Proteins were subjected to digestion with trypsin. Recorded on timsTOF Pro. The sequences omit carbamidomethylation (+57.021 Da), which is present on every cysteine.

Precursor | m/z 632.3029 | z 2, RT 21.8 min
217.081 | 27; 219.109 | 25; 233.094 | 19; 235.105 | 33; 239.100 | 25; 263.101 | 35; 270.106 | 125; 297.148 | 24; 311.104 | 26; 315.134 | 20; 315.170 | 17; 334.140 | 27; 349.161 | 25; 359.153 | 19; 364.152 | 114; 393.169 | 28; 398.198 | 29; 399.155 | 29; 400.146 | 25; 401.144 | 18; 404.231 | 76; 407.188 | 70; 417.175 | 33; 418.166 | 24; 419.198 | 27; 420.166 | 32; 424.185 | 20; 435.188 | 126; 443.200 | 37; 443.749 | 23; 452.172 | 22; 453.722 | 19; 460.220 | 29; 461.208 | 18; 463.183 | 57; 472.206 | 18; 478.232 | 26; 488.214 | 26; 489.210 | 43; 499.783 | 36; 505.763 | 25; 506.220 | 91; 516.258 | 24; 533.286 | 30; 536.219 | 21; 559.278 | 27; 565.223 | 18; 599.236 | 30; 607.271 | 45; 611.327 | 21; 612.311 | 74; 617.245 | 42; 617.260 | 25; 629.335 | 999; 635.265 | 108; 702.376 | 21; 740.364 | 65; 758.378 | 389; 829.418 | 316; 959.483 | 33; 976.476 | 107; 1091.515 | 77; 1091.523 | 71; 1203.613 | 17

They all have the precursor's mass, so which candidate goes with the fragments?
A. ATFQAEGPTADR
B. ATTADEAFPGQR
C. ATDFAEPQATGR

Option: C; peptide: ATDFAEPQATGR. Looking at matched b and y ions, we get 2 for A, 2 for B and 10 for C.

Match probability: 99%
Peak labels:
217.081: internal-TD
235.105: internal-DF-CO
263.101: internal-DF
270.106: b3-H2O
315.170: y6++
334.140: internal-DFA
364.152: internal-TDF
404.231: y4
417.175: b4-H2O
435.188: b4
463.183: internal-DFAE
478.232: a5
488.214: b5-H2O
506.220: b5
607.271: a6
611.327: y6-H2O
612.311: y6-NH3
617.260: b6-H2O
629.335: y6
635.265: b6
740.364: y7-H2O
758.378: y7
829.418: y8
976.476: y9
1091.515: y10